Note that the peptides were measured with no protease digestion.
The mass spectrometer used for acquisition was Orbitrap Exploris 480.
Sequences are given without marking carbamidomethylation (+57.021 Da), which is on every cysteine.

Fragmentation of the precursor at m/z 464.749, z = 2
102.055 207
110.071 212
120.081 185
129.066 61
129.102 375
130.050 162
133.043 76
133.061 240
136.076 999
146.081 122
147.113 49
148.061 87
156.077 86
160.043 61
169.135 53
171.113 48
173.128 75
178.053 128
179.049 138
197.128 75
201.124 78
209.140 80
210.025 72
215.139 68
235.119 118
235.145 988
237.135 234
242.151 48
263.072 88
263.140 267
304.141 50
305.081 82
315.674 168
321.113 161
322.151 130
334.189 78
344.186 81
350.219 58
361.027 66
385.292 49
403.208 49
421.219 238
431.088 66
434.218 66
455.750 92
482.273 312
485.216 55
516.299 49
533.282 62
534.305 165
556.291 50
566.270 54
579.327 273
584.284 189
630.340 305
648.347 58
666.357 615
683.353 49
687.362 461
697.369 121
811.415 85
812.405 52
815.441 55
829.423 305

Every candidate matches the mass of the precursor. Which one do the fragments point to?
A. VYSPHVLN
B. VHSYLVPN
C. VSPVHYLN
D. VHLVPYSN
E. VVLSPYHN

Option A: VYSPHVLN. The counts of b and y ions that match are 8 for A, 3 for B, 3 for C, 4 for D and 2 for E.

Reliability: 99%
Fragment assignments:
136.076 → imm(Y)
235.145 → a2
666.357 → y6
482.273 → y4
829.423 → y7
579.327 → y5
263.140 → b2
133.061 → y1
421.219 → internal-SPHV
237.135 → internal-HV
110.071 → imm(H)
584.284 → b5
322.151 → internal-SPH
235.119 → internal-PH
811.415 → y7-H2O
209.140 → internal-HV-CO
334.189 → internal-PHV
648.347 → y6-H2O
350.219 → internal-HVL
485.216 → internal-YSPH
566.270 → b5-H2O
556.291 → a5
304.141 → internal-SPH-H2O
683.353 → b6